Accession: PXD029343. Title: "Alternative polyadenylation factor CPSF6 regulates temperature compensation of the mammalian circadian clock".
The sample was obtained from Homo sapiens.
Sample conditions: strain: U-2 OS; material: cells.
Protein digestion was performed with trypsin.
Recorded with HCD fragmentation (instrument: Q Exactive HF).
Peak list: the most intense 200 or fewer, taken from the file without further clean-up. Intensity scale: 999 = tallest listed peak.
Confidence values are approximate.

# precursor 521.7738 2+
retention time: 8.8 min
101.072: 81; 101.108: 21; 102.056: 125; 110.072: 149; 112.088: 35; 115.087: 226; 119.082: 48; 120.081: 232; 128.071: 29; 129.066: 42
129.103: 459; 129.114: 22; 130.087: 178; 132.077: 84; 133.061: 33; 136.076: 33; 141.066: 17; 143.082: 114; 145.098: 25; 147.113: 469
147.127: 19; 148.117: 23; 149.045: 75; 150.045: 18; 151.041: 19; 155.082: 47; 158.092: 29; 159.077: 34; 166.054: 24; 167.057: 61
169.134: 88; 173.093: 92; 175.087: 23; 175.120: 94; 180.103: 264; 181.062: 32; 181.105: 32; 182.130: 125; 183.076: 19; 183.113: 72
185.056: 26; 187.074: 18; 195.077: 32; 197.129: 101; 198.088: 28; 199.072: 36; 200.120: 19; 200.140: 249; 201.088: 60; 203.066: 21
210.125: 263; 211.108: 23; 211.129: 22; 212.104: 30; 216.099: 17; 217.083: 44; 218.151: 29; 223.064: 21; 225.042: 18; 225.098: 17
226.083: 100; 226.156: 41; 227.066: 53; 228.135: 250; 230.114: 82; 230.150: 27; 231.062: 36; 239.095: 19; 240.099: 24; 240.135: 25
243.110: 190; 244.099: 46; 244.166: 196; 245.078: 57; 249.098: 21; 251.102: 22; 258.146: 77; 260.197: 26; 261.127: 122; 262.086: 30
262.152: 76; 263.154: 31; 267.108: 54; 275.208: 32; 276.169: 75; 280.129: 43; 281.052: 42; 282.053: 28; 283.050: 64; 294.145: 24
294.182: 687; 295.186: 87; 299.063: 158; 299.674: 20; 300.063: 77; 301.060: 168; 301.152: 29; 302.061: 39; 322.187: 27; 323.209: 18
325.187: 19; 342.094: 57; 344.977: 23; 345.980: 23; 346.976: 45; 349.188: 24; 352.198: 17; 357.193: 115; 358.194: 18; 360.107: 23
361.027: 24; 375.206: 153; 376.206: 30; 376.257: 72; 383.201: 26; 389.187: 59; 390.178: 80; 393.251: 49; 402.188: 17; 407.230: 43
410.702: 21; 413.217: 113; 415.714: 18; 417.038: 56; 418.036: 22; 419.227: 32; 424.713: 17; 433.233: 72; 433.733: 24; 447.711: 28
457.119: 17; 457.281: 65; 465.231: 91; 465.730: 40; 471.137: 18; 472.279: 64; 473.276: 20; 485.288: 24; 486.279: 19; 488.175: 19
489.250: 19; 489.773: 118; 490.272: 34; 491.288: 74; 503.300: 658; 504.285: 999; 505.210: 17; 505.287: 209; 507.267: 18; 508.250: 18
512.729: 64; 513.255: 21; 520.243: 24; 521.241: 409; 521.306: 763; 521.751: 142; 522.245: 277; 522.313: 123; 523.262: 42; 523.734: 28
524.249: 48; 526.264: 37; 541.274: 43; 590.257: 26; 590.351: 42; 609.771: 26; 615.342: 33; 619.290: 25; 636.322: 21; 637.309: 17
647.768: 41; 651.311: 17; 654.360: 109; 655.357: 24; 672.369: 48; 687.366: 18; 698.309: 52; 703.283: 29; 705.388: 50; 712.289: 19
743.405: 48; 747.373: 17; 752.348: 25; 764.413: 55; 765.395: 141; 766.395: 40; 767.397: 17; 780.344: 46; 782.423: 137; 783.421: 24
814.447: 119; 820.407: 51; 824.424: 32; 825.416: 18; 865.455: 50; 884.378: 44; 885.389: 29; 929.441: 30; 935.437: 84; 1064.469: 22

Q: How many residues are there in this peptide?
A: 8 amino acid residues.

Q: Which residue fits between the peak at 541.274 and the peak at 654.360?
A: The distance between the peaks is 113.086, which fits the residue mass of leucine or isoleucine (L/I), 113.084.

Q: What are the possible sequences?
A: LM(ox)QLQHEK
Posterior probability: 0.99

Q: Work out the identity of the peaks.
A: [(147.113, "y_1"), (413.217, "y_3"), (541.274, "y_4"), (654.360, "y_5"), (782.423, "y_6"), (465.231, "y_7^2"), (261.127, "b_2"), (389.187, "b_3"), (129.103, "y_1-18"), (130.087, "y_1-17"), (258.146, "y_2-18"), (523.262, "y_4-18"), (524.249, "y_4-17"), (764.413, "y_6-18"), (765.395, "y_6-17"), (383.201, "y_6-17^2"), (865.455, "y_7-64"), (433.233, "y_7-64^2"), (197.129, "b_2-64"), (325.187, "b_3-64"), (489.773, "prec-64^2"), (513.255, "prec-17^2"), (101.072, "imm. Q"), (101.108, "imm. K"), (102.056, "imm. E"), (110.072, "imm. H"), (148.117, "y_1 13C"), (433.733, "y_7-64^2 13C"), (465.730, "y_7^2 13C"), (490.272, "prec-64^2 13C"), (655.357, "y_5 13C"), (766.395, "y_6-17 13C"), (767.397, "y_6-17 13C2"), (783.421, "y_6 13C")]

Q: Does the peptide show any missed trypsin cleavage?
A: No missed cleavages.

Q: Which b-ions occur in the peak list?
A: b2 and b3.

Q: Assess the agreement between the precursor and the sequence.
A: Error +5.1 ppm vs. calculated m/z 521.7711.